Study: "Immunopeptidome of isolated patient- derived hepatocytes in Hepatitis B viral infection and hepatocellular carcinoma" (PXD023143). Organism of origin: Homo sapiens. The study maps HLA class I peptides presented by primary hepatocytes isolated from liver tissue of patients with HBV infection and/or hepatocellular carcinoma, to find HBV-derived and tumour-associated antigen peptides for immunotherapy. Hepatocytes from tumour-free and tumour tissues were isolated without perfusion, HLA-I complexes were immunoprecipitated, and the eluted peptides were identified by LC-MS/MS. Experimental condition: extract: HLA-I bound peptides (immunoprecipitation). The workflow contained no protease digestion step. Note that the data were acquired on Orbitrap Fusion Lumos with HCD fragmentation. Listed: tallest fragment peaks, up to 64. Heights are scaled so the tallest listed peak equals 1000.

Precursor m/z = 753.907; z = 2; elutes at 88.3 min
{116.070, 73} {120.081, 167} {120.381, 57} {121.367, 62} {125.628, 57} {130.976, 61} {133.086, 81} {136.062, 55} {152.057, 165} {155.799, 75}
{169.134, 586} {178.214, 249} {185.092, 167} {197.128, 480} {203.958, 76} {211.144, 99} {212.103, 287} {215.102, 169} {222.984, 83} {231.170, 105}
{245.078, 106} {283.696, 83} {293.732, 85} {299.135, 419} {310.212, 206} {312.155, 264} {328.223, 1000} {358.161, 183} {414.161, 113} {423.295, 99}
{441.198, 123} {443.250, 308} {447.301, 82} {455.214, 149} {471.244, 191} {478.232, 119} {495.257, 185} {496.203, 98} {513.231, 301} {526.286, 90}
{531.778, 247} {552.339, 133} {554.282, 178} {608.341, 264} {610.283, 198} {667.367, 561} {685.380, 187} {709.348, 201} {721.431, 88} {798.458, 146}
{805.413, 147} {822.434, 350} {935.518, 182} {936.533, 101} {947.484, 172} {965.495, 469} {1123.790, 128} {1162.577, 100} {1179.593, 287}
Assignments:
m/z 231.170: y2 +VL
m/z 328.223: y3 +P
m/z 443.250: y4 +D
m/z 685.380: y6 +LE
m/z 798.458: y7 +L
m/z 215.102: b2 +VD
m/z 312.155: b3 +P
m/z 513.231: b5 +NS
m/z 610.283: b6 +P
m/z 709.348: b7 +V
m/z 822.434: b8 +L
m/z 935.518: b9 +L
m/z 1179.593: b11 +ED
m/z 310.212: y3-H2O
m/z 554.282: y5-H2O
m/z 667.367: y6-H2O
m/z 496.203: b5-NH3
m/z 805.413: b8-NH3
m/z 169.134: internal-PV-CO
m/z 185.092: internal-SP
m/z 197.128: internal-PV
m/z 212.103: internal-PN
m/z 245.078: internal-ED
m/z 299.135: internal-PNS
m/z 358.161: internal-LED
m/z 414.161: internal-DPNS
m/z 423.295: internal-PVLL
m/z 441.198: internal-EDPV
m/z 455.214: internal-LEDP
m/z 471.244: internal-LLED
m/z 495.257: internal-PNSPV
m/z 552.339: internal-PVLLE
m/z 608.341: internal-PNSPVL
Best hit: VDPNSPVLLEDPVL [very high, 99%]
Modifications: none
Share of listed intensity explained: 73%
Bonds covered: 10 of 13
Observed mass: 1505.799 Da